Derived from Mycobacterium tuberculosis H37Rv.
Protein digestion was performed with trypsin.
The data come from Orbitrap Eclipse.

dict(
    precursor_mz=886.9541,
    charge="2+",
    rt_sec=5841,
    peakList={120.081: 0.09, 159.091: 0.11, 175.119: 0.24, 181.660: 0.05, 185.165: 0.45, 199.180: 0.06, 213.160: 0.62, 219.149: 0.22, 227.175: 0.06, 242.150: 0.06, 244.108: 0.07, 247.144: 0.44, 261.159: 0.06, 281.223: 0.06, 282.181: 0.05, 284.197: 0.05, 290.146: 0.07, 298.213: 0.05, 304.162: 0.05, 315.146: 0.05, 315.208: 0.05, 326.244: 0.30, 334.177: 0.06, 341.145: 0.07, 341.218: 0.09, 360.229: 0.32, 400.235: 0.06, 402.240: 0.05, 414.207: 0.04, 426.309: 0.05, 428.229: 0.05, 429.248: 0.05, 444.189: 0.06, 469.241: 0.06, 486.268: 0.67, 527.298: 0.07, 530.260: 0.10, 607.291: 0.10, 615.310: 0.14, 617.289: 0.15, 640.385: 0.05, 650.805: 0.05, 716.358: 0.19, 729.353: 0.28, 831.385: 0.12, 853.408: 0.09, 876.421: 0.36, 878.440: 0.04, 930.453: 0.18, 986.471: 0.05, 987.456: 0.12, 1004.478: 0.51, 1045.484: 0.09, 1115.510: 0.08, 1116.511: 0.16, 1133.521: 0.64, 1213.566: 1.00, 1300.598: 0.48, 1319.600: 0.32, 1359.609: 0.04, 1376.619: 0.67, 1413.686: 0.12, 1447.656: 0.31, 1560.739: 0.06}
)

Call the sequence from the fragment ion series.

The precursor is at m/z 886.9541, its charge is 2+, and its neutral mass is 1771.894 Da.

The y ions, taken from the C-terminus, build up from water plus a proton (19.018):
y1 175.119: +156.101 = R
y2 290.146: +115.027 = D
y4 486.268: +196.122 = a mass that would fit P + V
y5 615.310: +129.042 = E
y6 729.353: +114.043 = N
y7 876.421: +147.068 = F
y8 1004.478: +128.057 = Q
y9 1133.521: +129.043 = E
y10 1319.600: +186.079 = W
y11 1376.619: +57.019 = G
y12 1447.656: +71.037 = A
y13 1560.739: +113.083 = L/I
The gap from the last y ion to the whole peptide (MH+) is 212.16, which corresponds to a mass that would fit L/I + V

Reading the b ions from the N-terminus, with a proton (1.007) as the start:
b2 213.160: +212.153 = a mass that would fit L/I + V
b3 326.244: +113.084 = L/I
b 640.385: +314.141 = a mass that would fit Q + W

Reading, N- to C-terminus: <gap 212.153>LAGWEQFNE<gap 196.122>DR (unresolved stretches are given as masses). Any L could be I.

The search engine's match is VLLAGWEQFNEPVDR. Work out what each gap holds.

Gap 212.153 -> VL (212.152)
Gap 196.122 -> PV (196.121)
The whole peptide comes to 1771.889 Da, against 1771.894 measured.

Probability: 0.99
Assignments:
175.119	y1
290.146	y2
486.268	y4
615.310	y5
729.353	y6
876.421	y7
1004.478	y8
1133.521	y9
1319.600	y10
1376.619	y11
1447.656	y12
1560.739	y13
213.160	b2
326.244	b3
640.385	b6
469.241	y4-NH3
986.471	y8-H2O
987.456	y8-NH3
1115.510	y9-H2O
1359.609	y11-NH3
185.165	a2
878.440	p-NH3^2
199.180	int. LL-CO
227.175	int. LL
242.150	int. LAG
244.108	int. GW
298.213	int. LLA
315.146	int. AGW
341.145	int. NEP
428.229	int. LAGW
444.189	int. WEQ
120.081	immonium F
159.091	immonium W